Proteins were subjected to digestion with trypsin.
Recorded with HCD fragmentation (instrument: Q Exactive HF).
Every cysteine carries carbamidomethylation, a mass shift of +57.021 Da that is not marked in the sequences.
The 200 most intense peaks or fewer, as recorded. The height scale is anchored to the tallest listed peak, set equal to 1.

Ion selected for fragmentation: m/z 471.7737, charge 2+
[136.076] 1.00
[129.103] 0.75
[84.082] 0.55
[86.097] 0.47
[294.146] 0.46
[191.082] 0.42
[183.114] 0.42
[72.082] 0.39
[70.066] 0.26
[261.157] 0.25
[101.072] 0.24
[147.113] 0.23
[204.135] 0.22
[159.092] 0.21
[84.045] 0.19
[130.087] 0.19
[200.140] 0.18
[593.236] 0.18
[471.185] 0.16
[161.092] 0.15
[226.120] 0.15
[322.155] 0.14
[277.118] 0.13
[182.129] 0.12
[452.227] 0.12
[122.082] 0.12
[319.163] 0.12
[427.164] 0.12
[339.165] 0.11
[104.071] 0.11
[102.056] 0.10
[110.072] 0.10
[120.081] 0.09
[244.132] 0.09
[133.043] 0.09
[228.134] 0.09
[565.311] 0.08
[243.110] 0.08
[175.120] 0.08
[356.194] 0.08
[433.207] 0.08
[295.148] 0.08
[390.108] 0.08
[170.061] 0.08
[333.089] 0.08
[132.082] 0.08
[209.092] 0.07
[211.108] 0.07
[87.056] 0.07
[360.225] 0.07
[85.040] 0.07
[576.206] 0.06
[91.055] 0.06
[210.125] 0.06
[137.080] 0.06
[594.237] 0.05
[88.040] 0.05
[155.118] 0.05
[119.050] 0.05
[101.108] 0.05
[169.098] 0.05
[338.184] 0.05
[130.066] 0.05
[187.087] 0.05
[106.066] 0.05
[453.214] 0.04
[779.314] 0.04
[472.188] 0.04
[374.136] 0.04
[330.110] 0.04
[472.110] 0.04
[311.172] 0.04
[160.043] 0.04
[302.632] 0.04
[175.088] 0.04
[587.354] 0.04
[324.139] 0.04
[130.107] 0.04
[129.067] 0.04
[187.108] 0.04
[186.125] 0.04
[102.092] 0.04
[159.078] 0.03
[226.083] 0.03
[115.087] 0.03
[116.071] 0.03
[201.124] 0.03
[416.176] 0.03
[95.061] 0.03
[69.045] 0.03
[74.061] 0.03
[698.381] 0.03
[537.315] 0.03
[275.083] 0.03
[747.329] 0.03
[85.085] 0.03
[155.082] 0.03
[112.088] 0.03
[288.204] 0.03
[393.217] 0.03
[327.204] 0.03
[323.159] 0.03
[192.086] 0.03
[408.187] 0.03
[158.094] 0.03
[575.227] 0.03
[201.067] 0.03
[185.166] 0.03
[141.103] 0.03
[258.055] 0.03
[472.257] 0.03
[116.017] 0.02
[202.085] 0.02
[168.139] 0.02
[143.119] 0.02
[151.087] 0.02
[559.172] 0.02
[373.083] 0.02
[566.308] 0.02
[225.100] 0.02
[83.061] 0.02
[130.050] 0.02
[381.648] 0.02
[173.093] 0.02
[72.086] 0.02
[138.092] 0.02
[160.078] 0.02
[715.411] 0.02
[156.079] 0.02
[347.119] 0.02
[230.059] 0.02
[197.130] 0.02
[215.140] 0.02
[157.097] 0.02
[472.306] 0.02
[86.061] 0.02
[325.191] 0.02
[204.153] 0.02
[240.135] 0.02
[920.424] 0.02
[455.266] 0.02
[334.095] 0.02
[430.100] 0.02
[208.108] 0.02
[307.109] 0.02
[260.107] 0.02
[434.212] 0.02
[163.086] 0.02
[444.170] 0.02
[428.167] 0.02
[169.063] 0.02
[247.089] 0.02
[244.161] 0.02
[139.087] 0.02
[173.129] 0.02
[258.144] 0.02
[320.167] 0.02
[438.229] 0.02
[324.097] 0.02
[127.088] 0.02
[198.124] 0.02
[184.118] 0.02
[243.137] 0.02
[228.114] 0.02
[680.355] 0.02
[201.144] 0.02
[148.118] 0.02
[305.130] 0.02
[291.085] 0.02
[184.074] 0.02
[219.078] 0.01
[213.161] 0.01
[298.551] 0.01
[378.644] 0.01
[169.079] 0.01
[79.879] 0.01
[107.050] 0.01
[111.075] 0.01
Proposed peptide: QVQNLVNK
Certainty: 75%
Not ruled out: other - 25%
Measured neutral mass: 941.533 Da
Explained peaks: imm(V) (72.082), imm(Q-NH3) (84.045), imm(K-NH3) (84.082), imm(K-NH3) 13C (85.085), imm(L/I) (86.097), imm(N) (87.056), a1 (101.072), imm(K) (101.108), y1-H2O (129.103), y1-NH3 (130.087), y1 (147.113), y1 13C (148.118), a2 (200.140), a2 13C (201.144), b2-H2O (210.125), b2-NH3 (211.108), b2 (228.134), y2-NH3 (244.132), y2 (261.157), internal-NLV (327.204), b3-H2O (338.184), b3-NH3 (339.165), b3 (356.194), y3 (360.225), b4-H2O (452.227), b4-NH3 (453.214), internal-VQNL (455.266), b5-H2O (565.311), y5 (587.354), y6-NH3 (698.381), y6 (715.411)